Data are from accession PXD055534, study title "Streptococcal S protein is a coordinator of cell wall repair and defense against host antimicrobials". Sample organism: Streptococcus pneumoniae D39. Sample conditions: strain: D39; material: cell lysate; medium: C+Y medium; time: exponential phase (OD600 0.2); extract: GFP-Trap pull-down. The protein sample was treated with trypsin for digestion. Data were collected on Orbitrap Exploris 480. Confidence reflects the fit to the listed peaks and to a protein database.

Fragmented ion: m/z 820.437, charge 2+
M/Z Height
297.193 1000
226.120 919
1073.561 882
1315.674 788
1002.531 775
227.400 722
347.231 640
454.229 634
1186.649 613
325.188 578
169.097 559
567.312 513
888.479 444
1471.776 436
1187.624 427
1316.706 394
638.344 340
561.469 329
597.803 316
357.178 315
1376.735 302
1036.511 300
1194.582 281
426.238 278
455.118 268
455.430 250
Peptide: PAGVELANNDNVVTVK (confidence 99%)
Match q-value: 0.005; Protein: Large ribosomal subunit protein uL6 (rplF, Q04MM1); Protein positions: 12-27; Precursor neutral mass: 1638.859 Da; Cleavage: one end was not made by the enzyme
Peak identities: 347.231 (y3), 888.479 (y8), 1002.531 (y9), 1073.561 (y10), 1186.649 (y11), 1315.674 (y12), 1471.776 (y14), 169.097 (b2), 226.120 (b3), 325.188 (b4), 454.229 (b5), 567.312 (b6), 638.344 (b7), 1194.582 (b12), 297.193 (a4), 426.238 (a5), 357.178 (internal AGVE)